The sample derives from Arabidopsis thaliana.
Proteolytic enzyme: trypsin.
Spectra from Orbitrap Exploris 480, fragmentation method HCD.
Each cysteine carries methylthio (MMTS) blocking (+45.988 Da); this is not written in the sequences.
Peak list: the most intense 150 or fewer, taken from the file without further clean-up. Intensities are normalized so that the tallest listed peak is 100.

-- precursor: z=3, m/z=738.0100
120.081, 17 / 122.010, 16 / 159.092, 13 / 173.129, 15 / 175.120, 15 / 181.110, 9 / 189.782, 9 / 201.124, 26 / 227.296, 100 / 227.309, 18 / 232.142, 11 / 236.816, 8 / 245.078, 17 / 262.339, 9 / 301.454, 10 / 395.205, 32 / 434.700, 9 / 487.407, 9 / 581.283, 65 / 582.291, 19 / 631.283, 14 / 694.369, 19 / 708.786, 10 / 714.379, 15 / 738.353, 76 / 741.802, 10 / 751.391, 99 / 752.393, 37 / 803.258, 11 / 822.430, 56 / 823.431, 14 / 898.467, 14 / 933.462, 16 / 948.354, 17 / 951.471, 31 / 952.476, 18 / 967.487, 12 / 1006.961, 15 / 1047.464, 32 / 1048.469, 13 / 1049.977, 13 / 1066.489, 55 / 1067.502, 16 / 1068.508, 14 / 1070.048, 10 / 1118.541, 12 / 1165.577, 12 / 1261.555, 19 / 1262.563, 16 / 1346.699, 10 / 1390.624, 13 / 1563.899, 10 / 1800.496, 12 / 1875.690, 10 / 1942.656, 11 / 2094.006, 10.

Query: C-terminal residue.
Arginine, R.

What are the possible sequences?
#1 LSIERDPSCVDEAGLWYGR, confident

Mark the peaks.
W immonium at 159.092 | a2 at 173.129 | y1 at 175.120 | b2 at 201.124 | y2 at 232.142 | int. DE at 245.078 | y3 at 395.205 | y4 at 581.283 | y4+i at 582.291 | b11(2+) at 631.283 | y5 at 694.369 | b6 at 714.379 | y6 at 751.391 | y6+i at 752.393 | y7 at 822.430 | y7+i at 823.431 | b8 at 898.467 | y8-18 at 933.462 | y8 at 951.471 | y8+i at 952.476 | b9 at 1047.464 | b9+i at 1048.469 | y18(2+) at 1049.977 | y9 at 1066.489 | y9+i at 1067.502 | y9+2i at 1068.508 | y10 at 1165.577 | b11 at 1261.555 | b11+i at 1262.563

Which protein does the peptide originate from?
Zinc finger CCCH domain-containing protein 30 (At2g41900, P93755), residues 62 to 80; the same sequence is also encoded elsewhere (other genes: 3).

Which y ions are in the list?
y1, y2, y3, y4, y5, y6, y7, y8, y9, y10 and y18.